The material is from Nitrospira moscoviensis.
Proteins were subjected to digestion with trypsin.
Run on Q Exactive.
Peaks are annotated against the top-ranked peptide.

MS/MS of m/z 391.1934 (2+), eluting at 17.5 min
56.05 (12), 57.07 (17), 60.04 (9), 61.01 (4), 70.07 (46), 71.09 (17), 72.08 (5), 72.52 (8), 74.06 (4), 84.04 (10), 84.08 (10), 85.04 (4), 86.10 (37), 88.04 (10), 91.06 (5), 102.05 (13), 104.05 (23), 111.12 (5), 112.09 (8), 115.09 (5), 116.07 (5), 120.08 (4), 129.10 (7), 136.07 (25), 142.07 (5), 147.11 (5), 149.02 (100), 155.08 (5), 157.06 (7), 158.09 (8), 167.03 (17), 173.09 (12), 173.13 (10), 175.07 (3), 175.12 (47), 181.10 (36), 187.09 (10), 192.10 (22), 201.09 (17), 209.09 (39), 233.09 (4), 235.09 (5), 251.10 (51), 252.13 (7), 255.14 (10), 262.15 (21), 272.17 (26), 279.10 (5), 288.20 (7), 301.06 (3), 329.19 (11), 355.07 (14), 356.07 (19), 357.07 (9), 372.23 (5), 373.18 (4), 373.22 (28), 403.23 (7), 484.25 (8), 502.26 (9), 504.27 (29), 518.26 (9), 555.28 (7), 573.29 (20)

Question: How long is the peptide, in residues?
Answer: 7 residues long.

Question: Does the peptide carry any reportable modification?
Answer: Yes, modified as follows: cyclisation to pyroglutamate on the N-terminus.

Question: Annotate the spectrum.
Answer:
m/z 175.12: y1 +R
m/z 272.17: y2 +P
m/z 373.22: y3 +T
m/z 502.26: y4 +E
m/z 573.29: y5 +A
m/z 209.09: b2 +[Gln->pyro-Glu]-QP
m/z 158.09: y1-NH3
m/z 255.14: y2-NH3
m/z 484.25: y4-H2O
m/z 555.28: y5-H2O
m/z 84.04: a1
m/z 181.10: a2
m/z 252.13: a3
m/z 70.07: imm(P)
m/z 74.06: imm(T)
m/z 102.05: imm(E)
m/z 112.09: imm(R-NH3)

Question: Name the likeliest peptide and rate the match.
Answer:
1. [Gln->pyro-Glu]-QPAETPR [firm]

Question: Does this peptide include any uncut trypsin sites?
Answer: No, none.

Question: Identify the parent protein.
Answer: TniQ domain-containing protein (NITMOv2_0117, A0A0K2G7H6), residues 325 to 331.

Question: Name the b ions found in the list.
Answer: b2.